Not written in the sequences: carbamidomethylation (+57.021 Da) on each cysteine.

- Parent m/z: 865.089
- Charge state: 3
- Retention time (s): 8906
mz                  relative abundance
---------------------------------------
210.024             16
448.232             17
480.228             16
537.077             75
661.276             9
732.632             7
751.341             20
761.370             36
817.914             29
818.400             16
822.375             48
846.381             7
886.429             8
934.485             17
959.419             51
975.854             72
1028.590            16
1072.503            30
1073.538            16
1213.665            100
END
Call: SKPGRDEHLDTWVLHATSDWSR
Match confidence: 0.60
Neutral mass: 2592.245 Da
Assigned peaks: 448.232 [y3], 751.341 [y6], 822.375 [y7], 959.419 [y8], 480.228 [y8²⁺], 1072.503 [y9], 761.370 [b13²⁺], 817.914 [b14²⁺], 1073.538 [b19²⁺]

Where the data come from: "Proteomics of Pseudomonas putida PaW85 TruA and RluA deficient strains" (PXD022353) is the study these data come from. Source organism: Pseudomonas putida KT2440. Sample details: strain: PaW85 (KT2440 isogenic); material: whole cells; genotype: truA deletion; medium: M9 glucose + casamino acids; time: mid-log phase. Digestion enzyme: trypsin. MS instrument: LTQ Orbitrap XL.